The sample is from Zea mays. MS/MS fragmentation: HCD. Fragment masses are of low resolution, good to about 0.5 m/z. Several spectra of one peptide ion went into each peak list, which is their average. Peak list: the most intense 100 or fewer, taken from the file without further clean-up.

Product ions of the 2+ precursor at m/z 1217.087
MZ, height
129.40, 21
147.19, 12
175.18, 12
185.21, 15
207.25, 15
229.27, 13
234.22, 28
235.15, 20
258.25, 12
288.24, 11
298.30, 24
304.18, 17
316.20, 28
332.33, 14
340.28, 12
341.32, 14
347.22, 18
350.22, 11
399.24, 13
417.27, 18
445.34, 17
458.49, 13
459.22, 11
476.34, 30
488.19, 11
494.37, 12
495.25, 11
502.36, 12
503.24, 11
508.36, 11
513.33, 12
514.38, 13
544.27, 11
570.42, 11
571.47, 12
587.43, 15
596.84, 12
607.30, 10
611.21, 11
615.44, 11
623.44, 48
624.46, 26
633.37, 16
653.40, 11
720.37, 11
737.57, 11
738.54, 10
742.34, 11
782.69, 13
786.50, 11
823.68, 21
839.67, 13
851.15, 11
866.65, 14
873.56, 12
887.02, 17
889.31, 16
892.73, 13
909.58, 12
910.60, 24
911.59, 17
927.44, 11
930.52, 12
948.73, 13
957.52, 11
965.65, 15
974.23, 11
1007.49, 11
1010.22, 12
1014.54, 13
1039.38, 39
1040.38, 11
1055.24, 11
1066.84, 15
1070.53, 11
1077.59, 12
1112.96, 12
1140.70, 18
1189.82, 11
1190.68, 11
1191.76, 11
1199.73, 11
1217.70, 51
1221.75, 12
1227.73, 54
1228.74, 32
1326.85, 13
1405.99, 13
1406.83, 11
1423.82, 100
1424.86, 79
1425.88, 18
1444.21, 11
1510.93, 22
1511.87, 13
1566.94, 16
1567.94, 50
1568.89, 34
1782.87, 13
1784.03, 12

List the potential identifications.
LDSFSTSQGSPVSTESSIFEISK (confident)

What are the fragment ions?
- 147.19: y1
- 229.27: b2
- 234.22: y2
- 288.24: a3
- 298.30: b3-18
- 316.20: b3
- 347.22: y3
- 445.34: b4-18
- 476.34: y4
- 623.44: y5
- 633.37: b6-18
- 720.37: b7-18
- 823.68: y7
- 910.60: y8
- 911.59: y8 13C
- 1140.70: y10
- 1227.73: y11
- 1228.74: y11 13C
- 1326.85: y12
- 1423.82: y13
- 1424.86: y13 13C
- 1510.93: y14
- 1511.87: y14 13C
- 1567.94: y15
- 1568.89: y15 13C
- 1782.87: y17 or a18

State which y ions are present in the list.
y1, y2, y3, y4, y5, y7, y8, y10, y11, y12, y13, y14 and y15.

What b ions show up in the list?
b2 and b3.